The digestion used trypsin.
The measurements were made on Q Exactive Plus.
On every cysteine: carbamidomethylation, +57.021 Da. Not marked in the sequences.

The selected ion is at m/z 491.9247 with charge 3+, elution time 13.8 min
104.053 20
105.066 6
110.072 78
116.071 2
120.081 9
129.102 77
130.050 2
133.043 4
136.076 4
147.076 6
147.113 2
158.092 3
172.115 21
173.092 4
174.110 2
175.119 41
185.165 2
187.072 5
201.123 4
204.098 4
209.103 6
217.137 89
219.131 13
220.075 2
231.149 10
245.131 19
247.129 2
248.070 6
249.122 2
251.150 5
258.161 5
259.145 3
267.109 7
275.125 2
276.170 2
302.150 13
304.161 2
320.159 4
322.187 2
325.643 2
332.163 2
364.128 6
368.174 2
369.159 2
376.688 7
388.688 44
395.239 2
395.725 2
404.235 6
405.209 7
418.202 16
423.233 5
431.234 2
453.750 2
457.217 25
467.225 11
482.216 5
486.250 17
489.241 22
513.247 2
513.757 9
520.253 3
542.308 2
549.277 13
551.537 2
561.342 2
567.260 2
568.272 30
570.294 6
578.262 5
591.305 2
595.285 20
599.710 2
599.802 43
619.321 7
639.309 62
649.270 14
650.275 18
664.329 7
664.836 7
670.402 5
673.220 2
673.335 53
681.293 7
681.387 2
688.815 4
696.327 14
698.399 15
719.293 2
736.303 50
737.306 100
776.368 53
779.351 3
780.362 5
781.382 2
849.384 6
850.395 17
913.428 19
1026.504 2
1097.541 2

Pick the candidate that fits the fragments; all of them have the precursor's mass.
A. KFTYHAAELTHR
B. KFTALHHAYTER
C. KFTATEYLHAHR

Pick B, KFTALHHAYTER.

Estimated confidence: near certain, 99%
Fragment assignments: imm. H (110.072); y5 (639.309); y6 (776.368); y11++ (673.335); y6++ (388.688); y10++ (599.802); y1 (175.119); y4 (568.272); y7++ (457.217); y7 (913.428); p-NH3+++ (486.250); b6 (698.399); y9++ (549.277); y8++ (513.757); imm. F (120.081); y11-H2O++ iso1 (664.836); y3 (405.209); y11-H2O++ (664.329); int(HA) (209.103); int(TALH) (423.233); int(LH) (251.150); a6 (670.402); b2-H2O (258.161); imm. Y (136.076); int(TA) (173.092); y5++ (320.159); b2-NH3 (259.145); y1-NH3 (158.092); b8++ (453.750); y2 (304.161); b2 (276.170); int(HH) (275.125); int(FT) (249.122); y8 (1026.504); int(ALH) (322.187); b5 (561.342); y9 (1097.541); int(HH-CO) (247.129)